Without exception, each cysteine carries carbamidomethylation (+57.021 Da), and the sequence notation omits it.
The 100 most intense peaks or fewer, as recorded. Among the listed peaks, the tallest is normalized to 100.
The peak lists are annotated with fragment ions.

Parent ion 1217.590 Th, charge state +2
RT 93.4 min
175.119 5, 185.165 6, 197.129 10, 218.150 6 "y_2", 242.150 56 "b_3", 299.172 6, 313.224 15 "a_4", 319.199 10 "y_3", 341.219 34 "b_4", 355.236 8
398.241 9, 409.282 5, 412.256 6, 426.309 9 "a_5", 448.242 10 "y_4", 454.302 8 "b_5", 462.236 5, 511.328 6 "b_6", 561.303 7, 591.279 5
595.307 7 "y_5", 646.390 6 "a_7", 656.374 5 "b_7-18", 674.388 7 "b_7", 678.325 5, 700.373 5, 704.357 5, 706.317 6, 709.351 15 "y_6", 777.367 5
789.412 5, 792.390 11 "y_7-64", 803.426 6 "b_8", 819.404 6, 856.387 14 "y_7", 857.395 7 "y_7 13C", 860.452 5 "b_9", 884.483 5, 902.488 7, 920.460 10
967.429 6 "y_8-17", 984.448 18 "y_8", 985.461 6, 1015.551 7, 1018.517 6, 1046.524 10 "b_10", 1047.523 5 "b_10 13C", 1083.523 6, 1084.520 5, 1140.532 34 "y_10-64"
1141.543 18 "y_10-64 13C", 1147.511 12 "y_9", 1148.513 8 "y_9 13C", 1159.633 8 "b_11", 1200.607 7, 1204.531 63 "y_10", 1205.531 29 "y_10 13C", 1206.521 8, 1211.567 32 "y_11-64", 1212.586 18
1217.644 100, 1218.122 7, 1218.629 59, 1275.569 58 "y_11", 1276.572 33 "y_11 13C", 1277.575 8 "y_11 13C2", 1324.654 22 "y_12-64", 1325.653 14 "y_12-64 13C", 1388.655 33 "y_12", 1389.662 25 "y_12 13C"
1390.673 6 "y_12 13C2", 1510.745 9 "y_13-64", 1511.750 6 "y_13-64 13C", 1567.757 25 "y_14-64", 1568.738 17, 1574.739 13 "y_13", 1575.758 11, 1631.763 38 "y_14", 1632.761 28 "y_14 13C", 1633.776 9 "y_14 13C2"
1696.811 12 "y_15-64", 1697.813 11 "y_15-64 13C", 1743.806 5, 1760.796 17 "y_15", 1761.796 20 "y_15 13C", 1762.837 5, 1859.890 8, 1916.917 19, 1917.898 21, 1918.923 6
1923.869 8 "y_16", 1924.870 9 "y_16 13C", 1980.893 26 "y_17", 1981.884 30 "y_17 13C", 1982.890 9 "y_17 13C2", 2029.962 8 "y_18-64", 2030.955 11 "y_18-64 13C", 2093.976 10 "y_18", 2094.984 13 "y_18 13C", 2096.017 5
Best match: GALVLGYEGWLAGYQM[Oxidation]NFETAK
Confidence in the match: very high, 99%
Mods: oxidation on M16
Molecular formula: C112H164N26O33S
Calculated mass: 2433.1675 Da
Explained intensity: 68%
Order not shown by the fragments: G1-L3, A21-K22

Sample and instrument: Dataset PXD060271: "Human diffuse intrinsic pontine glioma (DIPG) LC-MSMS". The sample originates from Homo sapiens. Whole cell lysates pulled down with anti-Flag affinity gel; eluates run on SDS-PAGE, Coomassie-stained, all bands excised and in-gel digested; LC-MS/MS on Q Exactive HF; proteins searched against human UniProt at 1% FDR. The sample was digested using trypsin. Data were collected with HCD fragmentation on Q Exactive HF.